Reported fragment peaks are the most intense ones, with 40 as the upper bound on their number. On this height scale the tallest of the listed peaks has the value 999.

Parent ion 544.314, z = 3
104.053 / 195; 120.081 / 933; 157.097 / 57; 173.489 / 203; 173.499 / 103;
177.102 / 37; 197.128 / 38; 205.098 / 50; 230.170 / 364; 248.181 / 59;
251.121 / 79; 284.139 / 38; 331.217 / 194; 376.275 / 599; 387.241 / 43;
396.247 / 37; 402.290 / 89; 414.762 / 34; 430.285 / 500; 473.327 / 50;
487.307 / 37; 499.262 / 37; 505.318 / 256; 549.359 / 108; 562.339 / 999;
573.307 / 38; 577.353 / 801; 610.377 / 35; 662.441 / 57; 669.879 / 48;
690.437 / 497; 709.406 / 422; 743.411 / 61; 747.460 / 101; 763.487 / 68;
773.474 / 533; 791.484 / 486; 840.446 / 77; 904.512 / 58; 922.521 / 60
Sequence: [+229.1629]-TVFLTMFGEK[+229.1629]
Probability: 99%
Also possible: n/a
Modified residues: a TMT 6/10/11-plex tag on the N-terminus and a TMT 6/10/11-plex tag on K10 | Elemental formula: C71[13C]8H125N13[15N]2O19S | Explained intensity: 87% | Bond coverage: 9 of 9 | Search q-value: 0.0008
Ion assignments:
104.053 / 195 (imm(M)); 120.081 / 933 (imm(F)); 157.097 / 57 (none); 173.489 / 203 (none); 173.499 / 103 (none);
177.102 / 37 (internal FG-CO); 197.128 / 38 (none); 205.098 / 50 (internal FG); 230.170 / 364 (whole tag); 248.181 / 59 (none);
251.121 / 79 (none); 284.139 / 38 (none); 331.217 / 194 (b1+); 376.275 / 599 (y1+); 387.241 / 43 (none);
396.247 / 37 (none); 402.290 / 89 (a2+); 414.762 / 34 (none); 430.285 / 500 (b2+); 473.327 / 50 (none);
487.307 / 37 (y2-H2O+); 499.262 / 37 (none); 505.318 / 256 (y2+); 549.359 / 108 (a3+); 562.339 / 999 (y3+);
573.307 / 38 (none); 577.353 / 801 (b3+); 610.377 / 35 (none); 662.441 / 57 (a4+); 669.879 / 48 (none);
690.437 / 497 (b4+); 709.406 / 422 (y4+); 743.411 / 61 (none); 747.460 / 101 (none); 763.487 / 68 (a5+);
773.474 / 533 (b5-H2O+); 791.484 / 486 (b5+); 840.446 / 77 (y5+); 904.512 / 58 (b6-H2O+); 922.521 / 60 (b6+)

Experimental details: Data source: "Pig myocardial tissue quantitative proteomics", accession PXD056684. Species of origin: Sus scrofa domesticus. Myocardial proteins were digested with trypsin on 30K filters and labelled with TMT10plex. Peptides were separated on a 50 cm C18 nano-column with a 300 min gradient and analysed on an Orbitrap Fusion by DDA with HCD fragmentation. Experimental condition: strain: Large White; material: myocardial tissue. The protease used was trypsin. Which instrument and fragmentation? Orbitrap Fusion and HCD.